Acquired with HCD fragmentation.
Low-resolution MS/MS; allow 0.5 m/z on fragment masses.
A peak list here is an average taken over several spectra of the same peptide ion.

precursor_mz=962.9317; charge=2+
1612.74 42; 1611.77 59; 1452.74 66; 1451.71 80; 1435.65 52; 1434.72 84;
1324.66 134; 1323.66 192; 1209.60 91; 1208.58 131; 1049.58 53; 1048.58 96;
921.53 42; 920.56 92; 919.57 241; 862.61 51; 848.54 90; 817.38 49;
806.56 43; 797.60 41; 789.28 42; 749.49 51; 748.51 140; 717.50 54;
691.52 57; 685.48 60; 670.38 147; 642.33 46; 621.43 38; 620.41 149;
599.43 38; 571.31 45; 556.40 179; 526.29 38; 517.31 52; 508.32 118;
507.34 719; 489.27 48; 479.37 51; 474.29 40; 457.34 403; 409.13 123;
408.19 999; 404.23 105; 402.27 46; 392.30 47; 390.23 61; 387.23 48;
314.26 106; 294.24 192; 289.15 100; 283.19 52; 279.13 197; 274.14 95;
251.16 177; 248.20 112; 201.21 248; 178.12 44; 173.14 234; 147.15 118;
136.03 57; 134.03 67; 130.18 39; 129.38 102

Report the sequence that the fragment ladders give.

Precursor at m/z 962.9317 and 2+, hence neutral mass 1923.849 Da.

From a start of water plus a proton (19.018), the y ions read from the C-terminal end:
y1 147.15: +128.13 = K/Q
y2 248.20: +101.05 = T
y? 408.19: +159.99 = a gap consistent with C + G
y? 507.34: +99.15 = V
y? 620.41: +113.07 = L/I
y? 691.52: +71.11 = A
y? 748.51: +56.99 = G
y? 862.61: +114.10 = N
y? 919.57: +56.96 = G
y? 1048.58: +129.01 = E
y? 1208.58: +160.00 = a gap consistent with C + G
y? 1323.66: +115.08 = D
y? 1451.71: +128.05 = K/Q
y? 1611.77: +160.06 = a gap consistent with C + G
Step from the final y ion to the whole peptide (MH+): 313.09 = a stretch of undetermined residues

Beginning at a proton (1.007), read the b ions from the N-terminus:
b2 201.21: +200.20 = a gap consistent with A + E, or C + P, or L/I + S, or T + V
b3 314.26: +113.05 = L/I
b? 474.29: +160.03 = a gap consistent with C + G

Together the steps give {200.20}L{160.03}(K/Q)D{160.00}EGNGALV{159.99}T(K/Q), with each open stretch written as its mass. Leu and Ile weigh the same, so both are written L.

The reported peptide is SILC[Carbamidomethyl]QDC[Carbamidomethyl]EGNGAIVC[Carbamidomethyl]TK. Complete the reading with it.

The gap of 200.20 is SI, calculated 200.116.
The gap of 160.03 is C[Carbamidomethyl], calculated 160.031.
The gap of 160.00 is C[Carbamidomethyl], calculated 160.031.
The gap of 159.99 is C[Carbamidomethyl], calculated 160.031.
Peptide mass: 1923.849 Da (calculated).

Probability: 0.99
Explained peaks: 147.15 (y1), 173.14 (a2), 201.21 (b2), 248.20 (y2), 314.26 (b3), 390.23 (y3-H2O), 408.19 (y3), 409.13 (y3 isotope), 474.29 (b4), 489.27 (y4-H2O), 507.34 (y4), 508.32 (y4 isotope), 620.41 (y5), 621.43 (y5 isotope), 691.52 (y6), 748.51 (y7), 749.49 (y7 isotope), 806.56 (y14^2), 862.61 (y8), 919.57 (y9), 920.56 (y9 isotope), 1048.58 (y10), 1049.58 (y10 isotope), 1208.58 (y11), 1209.60 (y11 isotope), 1323.66 (y12), 1324.66 (y12 isotope), 1434.72 (y13-NH3), 1435.65 (y13-NH3 isotope), 1451.71 (y13), 1452.74 (y13 isotope), 1611.77 (y14), 1612.74 (y14 isotope)